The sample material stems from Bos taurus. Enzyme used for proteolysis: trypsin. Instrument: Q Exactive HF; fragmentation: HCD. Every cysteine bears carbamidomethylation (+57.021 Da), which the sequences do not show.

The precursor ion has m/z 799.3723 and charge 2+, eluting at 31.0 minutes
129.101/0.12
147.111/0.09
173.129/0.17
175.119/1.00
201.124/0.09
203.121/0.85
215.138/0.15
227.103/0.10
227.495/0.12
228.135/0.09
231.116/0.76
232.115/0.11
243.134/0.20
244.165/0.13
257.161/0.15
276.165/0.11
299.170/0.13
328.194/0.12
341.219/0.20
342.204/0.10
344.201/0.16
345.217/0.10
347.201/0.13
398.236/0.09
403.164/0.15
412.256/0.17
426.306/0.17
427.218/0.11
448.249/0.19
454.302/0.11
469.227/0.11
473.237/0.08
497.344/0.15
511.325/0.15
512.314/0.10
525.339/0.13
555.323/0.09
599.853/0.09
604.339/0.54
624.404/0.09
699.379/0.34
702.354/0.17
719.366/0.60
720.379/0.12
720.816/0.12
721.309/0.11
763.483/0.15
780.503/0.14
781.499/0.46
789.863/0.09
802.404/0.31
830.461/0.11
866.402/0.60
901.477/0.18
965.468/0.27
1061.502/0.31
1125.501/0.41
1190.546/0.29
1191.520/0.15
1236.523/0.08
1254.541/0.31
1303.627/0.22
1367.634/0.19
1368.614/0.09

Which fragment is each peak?
175.119	y1
203.121	a2
231.116	b2
719.366	y7
866.402	y8
604.339	y6
1125.501	y10
1061.502	y10-CH4SO
802.404	y8-CH4SO
1254.541	y11
1190.546	y11-CH4SO
965.468	y9
1303.627	y12-CH4SO
243.134	int LE
1367.634	y12
448.249	y4
901.477	y9-CH4SO
173.129	int VT-CO
344.201	b3
403.164	int LEC
215.138	int LE-CO
347.201	y3
276.165	y2
342.204	int VLE
201.124	int VT
473.237	b4
1236.523	y11-H2O

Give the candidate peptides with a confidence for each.
MVLECVM[Oxidation]N[Deamidated]GVTATR [secure, 99%]